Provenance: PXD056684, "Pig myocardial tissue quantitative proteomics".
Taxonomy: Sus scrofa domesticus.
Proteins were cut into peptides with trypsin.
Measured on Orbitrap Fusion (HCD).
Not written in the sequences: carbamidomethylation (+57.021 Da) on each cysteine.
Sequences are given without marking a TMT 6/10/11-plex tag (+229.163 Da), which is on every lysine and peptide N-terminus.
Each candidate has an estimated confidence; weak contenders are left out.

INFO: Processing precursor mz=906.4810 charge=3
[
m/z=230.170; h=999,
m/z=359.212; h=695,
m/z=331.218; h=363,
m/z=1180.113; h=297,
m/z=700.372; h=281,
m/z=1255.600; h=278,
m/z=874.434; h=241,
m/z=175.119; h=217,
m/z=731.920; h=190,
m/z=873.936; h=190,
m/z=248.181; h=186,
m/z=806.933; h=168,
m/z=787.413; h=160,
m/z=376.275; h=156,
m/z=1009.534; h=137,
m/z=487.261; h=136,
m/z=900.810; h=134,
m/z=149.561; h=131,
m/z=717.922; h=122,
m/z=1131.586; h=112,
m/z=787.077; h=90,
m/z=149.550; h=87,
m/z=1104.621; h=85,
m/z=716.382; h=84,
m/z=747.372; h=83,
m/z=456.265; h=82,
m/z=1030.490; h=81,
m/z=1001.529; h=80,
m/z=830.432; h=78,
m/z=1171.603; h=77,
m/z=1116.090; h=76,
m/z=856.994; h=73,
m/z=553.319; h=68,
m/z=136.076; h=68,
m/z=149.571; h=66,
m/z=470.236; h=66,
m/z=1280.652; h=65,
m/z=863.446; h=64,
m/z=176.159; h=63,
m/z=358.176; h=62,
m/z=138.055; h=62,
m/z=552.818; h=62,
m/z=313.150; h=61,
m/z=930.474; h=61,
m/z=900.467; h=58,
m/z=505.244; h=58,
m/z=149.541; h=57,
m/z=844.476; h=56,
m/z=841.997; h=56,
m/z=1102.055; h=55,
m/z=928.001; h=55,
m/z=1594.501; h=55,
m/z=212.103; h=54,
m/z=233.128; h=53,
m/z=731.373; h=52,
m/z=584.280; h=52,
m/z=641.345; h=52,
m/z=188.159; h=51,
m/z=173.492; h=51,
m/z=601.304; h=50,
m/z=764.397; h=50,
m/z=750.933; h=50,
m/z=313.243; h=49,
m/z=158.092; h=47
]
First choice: EPPYFLEKPQSQDVNPNTR - very strong
PTMs: only the fixed ones; Elemental formula: C116[13C]8H191N29[15N]2O37; Precursor error: -0.5 ppm; Bond coverage: 12 of 18; Neutral mass: 2716.421 Da
Marked peaks: 136.08 [immonium Y], 158.09 [y1-NH3], 175.12 [y1], 212.10 [internal NP], 230.17 [cleaved tag], 313.15 [internal PQS], 331.22 [a1], 358.18 [internal PPY], 359.21 [b1], 456.27 [b2], 470.24 [y4-NH3], 487.26 [y4], 505.24 [internal PPYF], 553.32 [b3], 584.28 [y5-NH3], 601.30 [y5], 700.37 [y6], 716.38 [b4], 731.92 [b8²⁺], 747.37 [internal PPYFLE], 787.08 [y18³⁺], 787.41 [y18³⁺ isotope], 806.93 [y12²⁺], 844.48 [b10²⁺], 863.45 [b5], 900.81 [p-NH3³⁺], 928.00 [y14²⁺], 1001.53 [y15²⁺], 1009.53 [b13²⁺], 1030.49 [y9], 1116.09 [b15²⁺], 1131.59 [y17²⁺], 1171.60 [y18-NH3²⁺], 1180.11 [y18²⁺], 1255.60 [y11]